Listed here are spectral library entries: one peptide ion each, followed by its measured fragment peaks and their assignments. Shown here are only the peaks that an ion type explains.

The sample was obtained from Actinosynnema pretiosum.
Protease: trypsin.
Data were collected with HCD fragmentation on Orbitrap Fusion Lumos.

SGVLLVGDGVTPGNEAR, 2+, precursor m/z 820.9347
(244.129 999) b3
(900.451 822) y9
(643.315 473) y6
(1072.498 469) y11
(357.213 345) b4
(246.155 344) y2
(1171.568 271) y12
(175.119 264) y1
(626.288 194) y6-NH3
(744.359 190) y7
(398.167 153) internal-PGNE
(329.218 135) a4
(199.180 131) internal-LL-CO
(227.174 124) internal-LL
(269.125 118) internal-PGN
(469.205 108) internal-PGNEA
(199.107 106) internal-TP
(339.203 89) b4-H2O
(442.301 88) a5
(370.173 84) internal-TPGN
(216.134 84) a3
(213.159 83) internal-VL
(1284.661 79) y13
(1015.485 79) y10
(229.129 77) y2-NH3
(145.061 74) b2
(185.164 70) internal-VL-CO
(258.143 68) internal-GVT
(240.133 54) internal-GVT-H2O
(226.119 52) b3-H2O
(329.143 52) internal-VGDG
(843.430 50) y8
(470.297 49) b5
(298.176 46) internal-VTP
(727.331 45) y7-NH3
(882.440 45) y9-H2O
(472.218 44) y4-NH3
(998.451 40) y10-NH3
(315.131 39) internal-NEA
(270.180 36) internal-GVL
(375.199 32) y3
(112.087 31) imm. R-NH3
(158.092 30) y1-NH3
Match probability: 0.99

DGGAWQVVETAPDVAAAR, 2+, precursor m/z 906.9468
(487.298 999) y5
(1099.572 815) y11
(1198.641 490) y12
(159.091 485) imm. W
(1000.504 477) y10
(871.461 474) y9
(230.077 388) b3
(699.376 347) y7
(315.144 324) internal-WQ
(175.119 297) y1
(312.155 278) internal-PDV
(301.114 272) b4
(273.119 258) a4
(213.086 251) internal-PD
(383.193 237) internal-APDV
(770.416 237) y8
(459.198 198) a5
(487.195 170) b5
(454.228 155) internal-PDVAA
(982.498 154) y10-H2O
(388.230 145) y4
(284.123 140) internal-APD
(1309.673 135) y13-NH3
(615.249 123) b6
(682.348 96) y7-NH3
(158.093 86) y1-NH3
(317.192 84) y3
(598.226 69) b6-NH3
(585.296 68) y6-NH3
(714.318 66) b7
(246.155 65) y2
(300.165 63) y3-NH3
(258.122 63) internal-AW
(200.138 61) internal-QV-CO
(525.265 61) internal-PDVAAA
(173.055 60) b2
(602.324 54) y6
(372.168 53) internal-GGAW
(1308.691 53) y13-H2O
(228.133 50) internal-QV
(242.149 49) internal-VAA
(469.181 47) b5-H2O
(1081.567 43) y11-H2O
(283.103 41) b4-H2O
(853.449 40) y9-H2O
(371.202 40) y4-NH3
(169.096 36) internal-AP
(330.166 35) internal-VET
(697.293 34) b7-NH3
(470.274 32) y5-NH3
(129.066 31) internal-GA
(401.203 31) internal-VETA
(696.306 30) b7-H2O
Match probability: 0.99

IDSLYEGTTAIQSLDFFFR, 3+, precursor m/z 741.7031
(616.321 999) y4
(931.468 968) y7
(120.081 644) imm. F
(1059.519 593) y8
(731.343 576) y5
(175.118 543) y1
(136.076 540) imm. Y
(316.151 475) b3
(298.140 428) b3-H2O
(229.117 400) b2
(1042.498 337) y8-NH3
(201.123 315) a2
(844.429 256) y6
(1172.613 249) y9
(293.113 231) internal-YE
(305.160 217) y2-NH3
(322.187 198) y2
(295.143 180) internal-FF
(1041.521 167) y8-H2O
(242.150 157) internal-IQ
(216.097 156) internal-QS
(469.253 153) y3
(267.149 148) internal-FF-CO
(1243.638 133) y10
(185.128 132) internal-AI
(157.133 126) internal-AI-CO
(411.225 121) b4-H2O
(159.077 119) internal-GT
(452.226 118) y3-NH3
(198.087 103) internal-QS-H2O
(410.171 102) internal-DFF
(479.209 98) internal-DSLY
(101.070 97) imm. Q
(158.092 94) y1-NH3
(102.054 63) imm. E
Match probability: 0.99

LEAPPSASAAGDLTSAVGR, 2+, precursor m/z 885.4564
(1359.687 999) y15
(703.412 865) y7
(1104.562 729) y12
(1262.635 507) y14
(1017.534 489) y11
(946.495 442) y10
(875.450 441) y9
(243.134 430) b2
(175.118 346) y1
(1175.612 340) y13
(215.138 318) a2
(728.873 219) y16++
(238.117 195) internal-PSA-H2O
(353.182 170) internal-APPS
(489.278 168) y5
(1456.734 167) y16
(141.102 153) internal-AP-CO
(256.130 152) internal-PSA
(185.091 150) internal-PS
(169.097 146) internal-AP
(314.175 134) b3
(1086.544 131) y12-H2O
(343.159 129) internal-PSAS
(590.326 128) y6
(282.146 125) internal-PPS
(818.438 116) y8
(232.141 112) y2
(331.208 110) y3
(440.212 108) internal-PPSAS
(195.112 102) internal-PP
(167.081 86) internal-PS-H2O
(159.076 74) internal-SA
(157.096 74) internal-VG
(215.116 70) y2-NH3
(129.102 68) internal-VG-CO
(112.087 64) imm. R-NH3
Match probability: 0.99